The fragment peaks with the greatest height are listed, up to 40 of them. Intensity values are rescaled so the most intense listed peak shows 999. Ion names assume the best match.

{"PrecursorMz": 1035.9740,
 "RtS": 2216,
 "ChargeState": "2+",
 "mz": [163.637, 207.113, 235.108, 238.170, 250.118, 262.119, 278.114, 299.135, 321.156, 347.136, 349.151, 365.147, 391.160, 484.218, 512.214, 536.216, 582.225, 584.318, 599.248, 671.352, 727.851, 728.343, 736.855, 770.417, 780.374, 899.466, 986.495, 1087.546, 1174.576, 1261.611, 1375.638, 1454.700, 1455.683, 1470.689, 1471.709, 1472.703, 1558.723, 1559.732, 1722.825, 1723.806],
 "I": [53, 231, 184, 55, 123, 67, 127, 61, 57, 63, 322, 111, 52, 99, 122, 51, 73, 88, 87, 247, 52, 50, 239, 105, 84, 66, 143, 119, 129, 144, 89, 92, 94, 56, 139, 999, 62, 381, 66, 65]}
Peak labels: y2 +SK(+4.03) = 238.170, y6 = 584.318, y7 +S = 671.352, y8 +V = 770.417, y9 +E = 899.466, y10 +S = 986.495, y11 +T = 1087.546, y12 +S = 1174.576, y13 +S = 1261.611, y14 +N = 1375.638, y15 +P = 1472.703, y15^2 = 736.855, y16 +S = 1559.732, y16^2 = 780.374, b2 +SF = 235.108, b3 +N = 349.151, b4 +Y = 512.214, b5 +S = 599.248, y15-H2O = 1454.700, y15-NH3 = 1455.683, y15-H2O^2 = 727.851, y15-NH3^2 = 728.343, b5-NH3 = 582.225, a2 = 207.113, a3 = 321.156, a4 = 484.218, int NY-CO = 250.118, int FN = 262.119, int NY = 278.114, int SPN = 299.135, int NYS-H2O = 347.136, int NYS = 365.147
Candidates, best first:
1. SFNYSPNSSTSEVSSTSASK(+4.03) (confident, 99%)
Modifications: a SILAC label on K20
Calculated monoisotopic mass: 2069.9327 Da
Mass error: +0.3 ppm
Cleavages seen: 14 of 19
Protein's organism: Homo sapiens

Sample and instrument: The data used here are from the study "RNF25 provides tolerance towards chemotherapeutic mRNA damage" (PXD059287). Source organism: Homo sapiens. Recorded for this sample: strain: HAP1; material: cells; dose: 5 µM; time: 4 hours; extract: diGly (ubiquitin remnant) peptide enrichment. Digestion of the proteins employed trypsin. Fragmentation was carried out by HCD, with Q Exactive Plus as the instrument.